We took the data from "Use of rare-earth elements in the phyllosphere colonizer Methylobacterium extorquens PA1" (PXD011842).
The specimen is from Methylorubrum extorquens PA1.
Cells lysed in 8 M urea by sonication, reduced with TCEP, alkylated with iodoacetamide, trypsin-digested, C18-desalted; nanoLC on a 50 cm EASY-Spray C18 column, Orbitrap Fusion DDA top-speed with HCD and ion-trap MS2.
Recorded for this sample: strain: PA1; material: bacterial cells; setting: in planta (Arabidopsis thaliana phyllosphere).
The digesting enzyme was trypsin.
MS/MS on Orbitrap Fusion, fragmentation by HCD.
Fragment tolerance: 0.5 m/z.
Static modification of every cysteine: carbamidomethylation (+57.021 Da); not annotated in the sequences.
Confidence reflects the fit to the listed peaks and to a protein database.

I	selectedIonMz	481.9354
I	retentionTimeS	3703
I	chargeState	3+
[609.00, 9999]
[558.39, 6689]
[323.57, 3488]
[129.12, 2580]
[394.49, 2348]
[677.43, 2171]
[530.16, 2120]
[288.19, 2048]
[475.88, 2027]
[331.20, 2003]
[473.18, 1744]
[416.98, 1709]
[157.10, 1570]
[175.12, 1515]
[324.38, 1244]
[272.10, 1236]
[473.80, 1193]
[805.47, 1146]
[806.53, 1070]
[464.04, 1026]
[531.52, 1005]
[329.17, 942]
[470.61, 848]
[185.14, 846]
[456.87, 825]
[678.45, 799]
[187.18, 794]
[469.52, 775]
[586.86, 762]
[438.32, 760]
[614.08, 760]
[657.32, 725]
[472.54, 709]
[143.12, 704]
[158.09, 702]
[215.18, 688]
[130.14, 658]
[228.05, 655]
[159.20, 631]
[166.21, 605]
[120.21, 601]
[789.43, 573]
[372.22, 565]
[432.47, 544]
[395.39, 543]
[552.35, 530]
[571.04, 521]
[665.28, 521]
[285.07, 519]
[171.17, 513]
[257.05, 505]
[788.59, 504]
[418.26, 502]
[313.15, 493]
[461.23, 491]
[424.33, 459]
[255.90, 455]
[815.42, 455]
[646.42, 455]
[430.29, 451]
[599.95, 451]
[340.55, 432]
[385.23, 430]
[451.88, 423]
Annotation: 175.12: y1; 331.20: y2; 646.42: y5; 323.57: y5++; 416.98: y7++; 473.18: y8++; 530.16: y9++; 558.39: y10++; 609.00: y11++; 228.05: b3; 329.17: b4; 157.10: y1-H2O; 313.15: y2-H2O; 475.88: prec-H2O+++
Matches:
* GGLTGILADSLDRR (confidence 99%)
PTMs: none
Elemental formula: C60H106N20O21
Calculated mass: 1442.7841 Da
Matched intensity: 47%
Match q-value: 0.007
Precursor neutral mass: 1442.784 Da
Residues the ladder does not order: G1-L3, A8-D9, S10-D12